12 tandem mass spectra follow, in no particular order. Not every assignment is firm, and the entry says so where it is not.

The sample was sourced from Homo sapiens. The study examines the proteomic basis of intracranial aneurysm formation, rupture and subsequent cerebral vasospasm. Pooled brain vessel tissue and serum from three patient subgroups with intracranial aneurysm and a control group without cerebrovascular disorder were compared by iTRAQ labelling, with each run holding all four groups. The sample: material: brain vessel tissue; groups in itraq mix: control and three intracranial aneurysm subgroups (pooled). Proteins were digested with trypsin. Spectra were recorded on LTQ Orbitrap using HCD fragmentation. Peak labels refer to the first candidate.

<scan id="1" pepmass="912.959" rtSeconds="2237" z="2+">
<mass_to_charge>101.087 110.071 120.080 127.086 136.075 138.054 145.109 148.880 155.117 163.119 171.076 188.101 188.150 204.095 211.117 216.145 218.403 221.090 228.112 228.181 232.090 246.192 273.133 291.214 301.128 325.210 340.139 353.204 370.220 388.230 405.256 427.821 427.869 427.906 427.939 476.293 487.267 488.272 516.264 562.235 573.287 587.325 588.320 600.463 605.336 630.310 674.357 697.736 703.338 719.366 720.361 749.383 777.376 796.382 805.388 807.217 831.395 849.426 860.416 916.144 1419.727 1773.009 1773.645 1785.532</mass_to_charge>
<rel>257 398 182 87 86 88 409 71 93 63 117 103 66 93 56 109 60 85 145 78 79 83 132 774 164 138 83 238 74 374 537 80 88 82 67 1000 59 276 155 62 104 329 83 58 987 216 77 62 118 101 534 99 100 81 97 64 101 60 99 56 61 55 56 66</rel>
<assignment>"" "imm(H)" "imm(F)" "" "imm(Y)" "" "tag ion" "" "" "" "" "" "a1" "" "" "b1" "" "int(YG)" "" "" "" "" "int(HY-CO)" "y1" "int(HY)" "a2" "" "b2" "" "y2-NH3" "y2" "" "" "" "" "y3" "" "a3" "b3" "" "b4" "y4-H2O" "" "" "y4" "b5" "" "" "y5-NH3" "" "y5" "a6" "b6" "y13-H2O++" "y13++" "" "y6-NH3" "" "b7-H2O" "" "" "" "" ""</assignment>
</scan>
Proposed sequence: [+144.1021]-AHYGGFTVQN[+0.9840]EANK[+144.1021], 99%
Calculated mass: 1823.9046 Da

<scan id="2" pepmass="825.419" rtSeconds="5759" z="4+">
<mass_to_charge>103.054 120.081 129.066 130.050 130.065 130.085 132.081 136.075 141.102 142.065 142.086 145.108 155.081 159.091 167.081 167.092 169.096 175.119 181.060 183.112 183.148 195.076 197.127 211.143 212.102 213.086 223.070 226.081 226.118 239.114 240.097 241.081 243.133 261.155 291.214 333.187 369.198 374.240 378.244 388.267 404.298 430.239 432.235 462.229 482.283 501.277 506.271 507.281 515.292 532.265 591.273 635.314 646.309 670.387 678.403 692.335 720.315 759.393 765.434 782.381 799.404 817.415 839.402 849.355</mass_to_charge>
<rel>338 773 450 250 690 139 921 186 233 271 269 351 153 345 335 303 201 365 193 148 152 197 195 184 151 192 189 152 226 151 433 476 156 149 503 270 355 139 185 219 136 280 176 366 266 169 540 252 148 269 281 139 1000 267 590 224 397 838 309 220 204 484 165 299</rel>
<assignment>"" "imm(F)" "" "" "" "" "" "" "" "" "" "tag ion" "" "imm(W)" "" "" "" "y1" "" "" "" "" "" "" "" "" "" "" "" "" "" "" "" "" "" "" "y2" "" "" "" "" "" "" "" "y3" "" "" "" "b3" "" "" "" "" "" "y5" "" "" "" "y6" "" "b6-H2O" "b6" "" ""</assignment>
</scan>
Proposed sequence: [+144.1021]-LQETSNWLLSQQQADGSFQDLSPVIH[+57.0215]R, 40%; else another sequence or form, 60%

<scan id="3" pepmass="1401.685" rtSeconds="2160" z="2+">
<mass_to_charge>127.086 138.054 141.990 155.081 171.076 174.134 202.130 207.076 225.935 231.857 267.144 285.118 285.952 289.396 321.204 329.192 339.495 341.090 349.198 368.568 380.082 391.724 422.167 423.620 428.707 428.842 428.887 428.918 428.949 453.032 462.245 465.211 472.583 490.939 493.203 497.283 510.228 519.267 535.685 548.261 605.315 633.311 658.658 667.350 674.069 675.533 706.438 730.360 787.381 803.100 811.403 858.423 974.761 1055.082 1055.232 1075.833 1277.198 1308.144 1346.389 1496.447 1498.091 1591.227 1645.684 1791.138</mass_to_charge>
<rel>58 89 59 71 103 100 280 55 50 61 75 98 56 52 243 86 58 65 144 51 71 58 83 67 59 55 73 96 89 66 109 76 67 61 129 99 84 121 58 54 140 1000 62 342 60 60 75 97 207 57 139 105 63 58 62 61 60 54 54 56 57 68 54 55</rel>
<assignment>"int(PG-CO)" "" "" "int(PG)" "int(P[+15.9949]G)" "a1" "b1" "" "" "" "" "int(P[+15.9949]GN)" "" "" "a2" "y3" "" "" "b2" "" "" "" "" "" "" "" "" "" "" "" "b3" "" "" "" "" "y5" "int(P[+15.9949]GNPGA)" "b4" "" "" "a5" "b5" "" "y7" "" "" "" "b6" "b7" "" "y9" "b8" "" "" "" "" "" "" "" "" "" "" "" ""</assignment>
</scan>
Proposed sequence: [+144.1021]-GFP[+15.9949]GNPGAP[+15.9949]GSPGPAGQQGAIGSP[+15.9949]GPAGPR, 20%; else [+144.1021]-GFP[+15.9949]GNPGAPGSP[+15.9949]GPAGQQGAIGSP[+15.9949]GPAGPR, 20%; else another sequence or form, 60%
Positional isomers that this scan does not fully resolve.

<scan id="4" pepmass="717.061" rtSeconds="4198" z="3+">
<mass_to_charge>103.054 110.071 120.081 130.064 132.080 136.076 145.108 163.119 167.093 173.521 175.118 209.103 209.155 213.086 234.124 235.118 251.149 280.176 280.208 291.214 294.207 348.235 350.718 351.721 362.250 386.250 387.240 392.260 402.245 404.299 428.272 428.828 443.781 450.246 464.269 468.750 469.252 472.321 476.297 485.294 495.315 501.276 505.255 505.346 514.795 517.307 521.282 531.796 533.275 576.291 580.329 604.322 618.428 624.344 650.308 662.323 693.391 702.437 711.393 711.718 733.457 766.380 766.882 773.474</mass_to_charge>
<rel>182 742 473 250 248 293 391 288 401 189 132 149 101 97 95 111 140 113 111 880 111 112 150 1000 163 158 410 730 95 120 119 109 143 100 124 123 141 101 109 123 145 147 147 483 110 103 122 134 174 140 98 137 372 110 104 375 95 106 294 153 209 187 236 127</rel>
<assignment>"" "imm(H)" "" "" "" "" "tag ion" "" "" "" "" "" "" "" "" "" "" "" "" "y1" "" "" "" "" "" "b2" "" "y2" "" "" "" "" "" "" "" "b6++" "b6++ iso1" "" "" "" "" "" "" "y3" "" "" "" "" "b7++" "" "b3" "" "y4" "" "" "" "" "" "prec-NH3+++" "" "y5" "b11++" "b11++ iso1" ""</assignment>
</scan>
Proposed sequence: [+144.1021]-LQH[+57.0215]LENELTHDIITK[+144.1021], 70%; else another sequence or form, 30%

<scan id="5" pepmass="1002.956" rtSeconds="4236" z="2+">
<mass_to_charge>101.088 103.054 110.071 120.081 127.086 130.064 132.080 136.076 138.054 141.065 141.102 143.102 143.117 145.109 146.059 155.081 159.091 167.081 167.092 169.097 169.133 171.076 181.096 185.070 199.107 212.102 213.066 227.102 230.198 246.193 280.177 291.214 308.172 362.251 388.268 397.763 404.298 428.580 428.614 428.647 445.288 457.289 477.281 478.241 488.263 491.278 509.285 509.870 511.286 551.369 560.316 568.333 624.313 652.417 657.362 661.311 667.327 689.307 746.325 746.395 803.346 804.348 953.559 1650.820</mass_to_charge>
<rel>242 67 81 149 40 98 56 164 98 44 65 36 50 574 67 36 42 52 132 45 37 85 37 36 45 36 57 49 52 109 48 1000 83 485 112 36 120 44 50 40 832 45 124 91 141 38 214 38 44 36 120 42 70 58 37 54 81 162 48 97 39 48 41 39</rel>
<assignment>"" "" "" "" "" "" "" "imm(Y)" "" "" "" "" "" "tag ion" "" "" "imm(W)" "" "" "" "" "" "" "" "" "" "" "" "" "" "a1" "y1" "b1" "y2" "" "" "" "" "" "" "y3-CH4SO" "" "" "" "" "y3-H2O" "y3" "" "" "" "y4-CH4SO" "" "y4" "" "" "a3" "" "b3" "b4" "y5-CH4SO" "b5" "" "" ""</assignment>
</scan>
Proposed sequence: [+144.1021]-YYW[+31.9898]GGQYTWDM[+15.9949]AK[+144.1021], 90%
Calculated mass: 2003.8967 Da

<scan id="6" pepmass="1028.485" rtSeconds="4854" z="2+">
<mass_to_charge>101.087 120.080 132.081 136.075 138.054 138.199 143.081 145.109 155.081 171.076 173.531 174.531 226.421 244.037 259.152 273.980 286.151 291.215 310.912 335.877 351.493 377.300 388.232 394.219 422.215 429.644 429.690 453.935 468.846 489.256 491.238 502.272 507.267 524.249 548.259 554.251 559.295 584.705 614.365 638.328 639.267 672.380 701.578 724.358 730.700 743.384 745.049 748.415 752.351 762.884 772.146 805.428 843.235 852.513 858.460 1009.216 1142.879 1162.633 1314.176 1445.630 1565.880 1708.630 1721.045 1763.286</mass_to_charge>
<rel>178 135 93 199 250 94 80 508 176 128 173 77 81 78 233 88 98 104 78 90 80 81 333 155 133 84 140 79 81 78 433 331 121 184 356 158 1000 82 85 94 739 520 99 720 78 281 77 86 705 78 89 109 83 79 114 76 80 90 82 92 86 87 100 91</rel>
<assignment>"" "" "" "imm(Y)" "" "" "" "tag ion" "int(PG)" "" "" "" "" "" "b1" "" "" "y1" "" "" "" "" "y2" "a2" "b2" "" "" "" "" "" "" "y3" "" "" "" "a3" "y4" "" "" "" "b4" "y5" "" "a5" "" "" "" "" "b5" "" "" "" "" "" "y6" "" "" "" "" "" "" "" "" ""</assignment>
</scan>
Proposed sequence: [+144.1021]-NYC[+57.0215]GLPGEYWLGND[-18.0106]K[+144.1021], 90%
Calculated mass: 2054.9764 Da

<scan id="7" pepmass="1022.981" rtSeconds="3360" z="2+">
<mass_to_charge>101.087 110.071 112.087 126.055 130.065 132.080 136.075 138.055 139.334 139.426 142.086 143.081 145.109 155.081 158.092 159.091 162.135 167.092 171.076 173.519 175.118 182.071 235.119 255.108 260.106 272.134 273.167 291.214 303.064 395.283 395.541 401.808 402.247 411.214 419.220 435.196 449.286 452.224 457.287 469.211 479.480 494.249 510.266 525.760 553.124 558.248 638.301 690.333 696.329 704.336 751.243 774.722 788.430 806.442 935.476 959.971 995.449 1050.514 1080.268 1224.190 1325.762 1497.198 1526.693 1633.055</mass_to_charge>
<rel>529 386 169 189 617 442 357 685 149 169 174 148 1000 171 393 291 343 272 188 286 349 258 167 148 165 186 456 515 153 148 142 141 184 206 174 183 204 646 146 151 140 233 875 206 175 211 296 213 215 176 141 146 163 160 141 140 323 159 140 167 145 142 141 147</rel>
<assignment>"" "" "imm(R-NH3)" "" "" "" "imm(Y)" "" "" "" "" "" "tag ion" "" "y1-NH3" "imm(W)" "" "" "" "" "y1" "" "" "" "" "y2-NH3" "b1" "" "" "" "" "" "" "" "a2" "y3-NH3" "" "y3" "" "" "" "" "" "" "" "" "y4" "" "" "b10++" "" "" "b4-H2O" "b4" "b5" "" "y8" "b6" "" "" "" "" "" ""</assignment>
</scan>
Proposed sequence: [+144.1021]-QC[+71.0371]SK[+144.1021]EDGGGWWYNR, 75%; else another sequence or form, 25%

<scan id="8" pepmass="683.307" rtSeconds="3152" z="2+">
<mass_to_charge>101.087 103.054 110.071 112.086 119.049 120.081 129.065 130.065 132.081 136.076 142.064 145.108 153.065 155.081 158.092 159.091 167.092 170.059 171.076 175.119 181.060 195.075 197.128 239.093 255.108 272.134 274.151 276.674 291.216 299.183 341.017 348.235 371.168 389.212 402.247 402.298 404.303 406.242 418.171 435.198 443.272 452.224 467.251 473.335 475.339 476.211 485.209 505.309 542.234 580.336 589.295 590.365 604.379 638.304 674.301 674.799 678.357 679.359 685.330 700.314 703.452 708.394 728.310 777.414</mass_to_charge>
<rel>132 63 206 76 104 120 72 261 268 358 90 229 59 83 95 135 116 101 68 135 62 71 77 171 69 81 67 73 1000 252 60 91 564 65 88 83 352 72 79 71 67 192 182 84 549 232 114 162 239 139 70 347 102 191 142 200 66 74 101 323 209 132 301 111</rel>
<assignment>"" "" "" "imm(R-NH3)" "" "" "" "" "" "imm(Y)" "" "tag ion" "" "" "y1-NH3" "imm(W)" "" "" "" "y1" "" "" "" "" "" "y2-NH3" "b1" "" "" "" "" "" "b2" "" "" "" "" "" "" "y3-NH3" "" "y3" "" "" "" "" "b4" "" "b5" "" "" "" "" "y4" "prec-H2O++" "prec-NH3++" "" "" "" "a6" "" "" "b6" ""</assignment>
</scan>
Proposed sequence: [+144.1021]-ED[-18.0106]GGGWWYNR, 85%; else another sequence or form, 15%
Calculated mass: 1364.6020 Da

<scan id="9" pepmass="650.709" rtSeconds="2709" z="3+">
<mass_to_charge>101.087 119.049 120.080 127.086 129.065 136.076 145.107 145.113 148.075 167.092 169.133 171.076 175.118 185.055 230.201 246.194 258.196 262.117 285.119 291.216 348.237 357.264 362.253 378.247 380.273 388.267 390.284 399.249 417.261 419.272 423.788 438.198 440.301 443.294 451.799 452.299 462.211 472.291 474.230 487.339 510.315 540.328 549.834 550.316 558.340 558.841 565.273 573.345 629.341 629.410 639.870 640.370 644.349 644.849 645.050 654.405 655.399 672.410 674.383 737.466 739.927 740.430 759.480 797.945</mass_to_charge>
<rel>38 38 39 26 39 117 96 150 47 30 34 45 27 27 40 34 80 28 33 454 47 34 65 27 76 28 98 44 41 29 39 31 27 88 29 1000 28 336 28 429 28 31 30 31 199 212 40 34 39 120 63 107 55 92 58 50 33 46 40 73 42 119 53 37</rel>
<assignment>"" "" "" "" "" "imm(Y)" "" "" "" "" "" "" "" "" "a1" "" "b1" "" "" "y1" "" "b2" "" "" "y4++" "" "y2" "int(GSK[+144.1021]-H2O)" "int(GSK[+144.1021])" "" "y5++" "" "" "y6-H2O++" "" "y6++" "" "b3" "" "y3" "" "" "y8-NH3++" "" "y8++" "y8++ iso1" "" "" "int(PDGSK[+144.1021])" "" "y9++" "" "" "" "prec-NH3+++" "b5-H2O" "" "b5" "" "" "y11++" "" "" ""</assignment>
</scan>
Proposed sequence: [+144.1021]-LVN[+0.9840]SLYPDGSK[+144.1021]PVK[+144.1021], 99%
Calculated mass: 1949.1199 Da

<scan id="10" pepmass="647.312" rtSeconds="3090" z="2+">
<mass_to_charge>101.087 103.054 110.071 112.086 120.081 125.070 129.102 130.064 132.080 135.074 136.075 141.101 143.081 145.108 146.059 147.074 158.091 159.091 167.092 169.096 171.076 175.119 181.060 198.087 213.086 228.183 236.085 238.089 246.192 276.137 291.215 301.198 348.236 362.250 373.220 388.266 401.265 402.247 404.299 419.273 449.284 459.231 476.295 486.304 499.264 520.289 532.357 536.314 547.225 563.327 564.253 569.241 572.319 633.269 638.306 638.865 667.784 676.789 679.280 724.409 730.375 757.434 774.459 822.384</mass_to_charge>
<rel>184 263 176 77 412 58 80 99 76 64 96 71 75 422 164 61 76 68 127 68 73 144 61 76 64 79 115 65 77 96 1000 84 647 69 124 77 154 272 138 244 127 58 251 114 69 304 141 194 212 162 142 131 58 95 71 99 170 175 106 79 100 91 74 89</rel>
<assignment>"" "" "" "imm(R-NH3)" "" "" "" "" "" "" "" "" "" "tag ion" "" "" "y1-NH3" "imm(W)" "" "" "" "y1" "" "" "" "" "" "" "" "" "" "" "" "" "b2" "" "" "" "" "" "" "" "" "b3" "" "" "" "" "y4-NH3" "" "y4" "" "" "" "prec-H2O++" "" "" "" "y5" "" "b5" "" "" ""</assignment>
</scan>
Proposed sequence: [+144.1021]-VELEDW[+31.9898]NGR, 40%; else another sequence or form, 60%

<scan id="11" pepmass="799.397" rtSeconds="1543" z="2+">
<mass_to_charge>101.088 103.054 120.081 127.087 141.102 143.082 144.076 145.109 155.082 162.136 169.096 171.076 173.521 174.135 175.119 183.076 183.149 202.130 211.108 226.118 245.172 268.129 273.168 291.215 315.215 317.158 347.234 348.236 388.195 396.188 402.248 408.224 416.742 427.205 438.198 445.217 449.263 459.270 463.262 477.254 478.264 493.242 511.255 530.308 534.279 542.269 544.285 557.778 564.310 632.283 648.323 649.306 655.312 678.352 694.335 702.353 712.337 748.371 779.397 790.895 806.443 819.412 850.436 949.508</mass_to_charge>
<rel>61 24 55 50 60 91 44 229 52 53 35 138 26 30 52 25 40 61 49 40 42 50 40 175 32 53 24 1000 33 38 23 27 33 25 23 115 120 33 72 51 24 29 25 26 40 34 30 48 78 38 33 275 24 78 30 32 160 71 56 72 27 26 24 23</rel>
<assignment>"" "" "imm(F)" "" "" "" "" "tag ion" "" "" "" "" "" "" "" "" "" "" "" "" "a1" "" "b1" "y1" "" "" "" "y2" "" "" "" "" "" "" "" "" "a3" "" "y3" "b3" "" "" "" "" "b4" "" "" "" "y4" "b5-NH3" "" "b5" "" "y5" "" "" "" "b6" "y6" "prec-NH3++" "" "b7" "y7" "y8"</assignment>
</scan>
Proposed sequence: [+144.1021]-QGFGN[+0.9840]VATNTDGK[+144.1021], 90%
Calculated mass: 1596.7987 Da

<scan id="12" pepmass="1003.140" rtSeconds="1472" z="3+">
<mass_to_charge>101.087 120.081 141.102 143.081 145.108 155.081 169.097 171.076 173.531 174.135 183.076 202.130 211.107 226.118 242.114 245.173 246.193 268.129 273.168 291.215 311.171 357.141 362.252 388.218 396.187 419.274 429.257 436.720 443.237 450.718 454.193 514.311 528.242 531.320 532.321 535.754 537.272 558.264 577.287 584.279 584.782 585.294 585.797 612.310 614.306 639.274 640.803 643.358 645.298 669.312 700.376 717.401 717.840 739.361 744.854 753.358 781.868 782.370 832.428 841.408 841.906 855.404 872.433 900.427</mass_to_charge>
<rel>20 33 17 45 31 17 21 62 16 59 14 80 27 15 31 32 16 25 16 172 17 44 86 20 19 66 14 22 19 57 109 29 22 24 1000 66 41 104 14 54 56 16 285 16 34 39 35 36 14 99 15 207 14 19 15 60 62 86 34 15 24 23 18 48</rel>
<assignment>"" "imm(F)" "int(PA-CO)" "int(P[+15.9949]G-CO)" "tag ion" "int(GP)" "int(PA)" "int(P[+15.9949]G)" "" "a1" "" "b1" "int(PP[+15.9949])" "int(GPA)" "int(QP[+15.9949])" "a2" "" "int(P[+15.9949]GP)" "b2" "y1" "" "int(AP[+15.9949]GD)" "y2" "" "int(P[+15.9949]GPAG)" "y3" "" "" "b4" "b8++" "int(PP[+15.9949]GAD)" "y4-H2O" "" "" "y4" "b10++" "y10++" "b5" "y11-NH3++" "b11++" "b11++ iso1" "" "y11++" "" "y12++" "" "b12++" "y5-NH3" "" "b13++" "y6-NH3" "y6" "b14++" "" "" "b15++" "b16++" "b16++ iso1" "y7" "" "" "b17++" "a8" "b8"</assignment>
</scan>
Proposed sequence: [+144.1021]-GAP[+15.9949]GDRGEP[+15.9949]GPP[+15.9949]GPAGFAGPP[+15.9949]GADGQP[+15.9949]GAK[+144.1021], 40%; else another sequence or form, 60%